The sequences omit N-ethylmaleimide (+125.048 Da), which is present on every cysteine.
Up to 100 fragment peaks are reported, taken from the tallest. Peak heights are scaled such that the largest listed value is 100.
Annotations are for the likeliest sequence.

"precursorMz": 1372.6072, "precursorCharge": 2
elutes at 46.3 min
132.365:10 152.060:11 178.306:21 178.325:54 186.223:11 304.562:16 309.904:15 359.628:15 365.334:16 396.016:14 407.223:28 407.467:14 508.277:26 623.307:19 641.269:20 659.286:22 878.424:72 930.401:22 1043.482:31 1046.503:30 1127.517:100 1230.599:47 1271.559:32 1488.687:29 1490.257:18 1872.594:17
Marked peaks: 1127.52 (y23++) | 878.42 (y8) | 1230.60 (y12) | 1271.56 (y27++) | 1043.48 (y21++) | 1046.50 (y10) | 1488.69 (y16) | 407.22 (y3) | 508.28 (y4) | 930.40 (b11) | 659.29 (b8) | 641.27 (b8-H2O) | 623.31 (y5)
Interpretation: MAGSGSPAPSSYYGGGSPSPAPSADTPYK (very likely)
Formula: C119H174N30O43S
Intensity explained: 67%
Backbone bonds with an ion: 11 of 28
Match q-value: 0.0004
Neutral mass: 2743.200 Da

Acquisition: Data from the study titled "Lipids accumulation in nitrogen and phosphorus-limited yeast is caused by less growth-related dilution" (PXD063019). The study covers Yarrowia lipolytica and Rhodotorula toruloides. Sample details: strain: IFO0880; material: cells; method: label-free data-dependent acquisition, Orbitrap Fusion Lumos. Enzyme used for proteolysis: trypsin. Frag. method: HCD.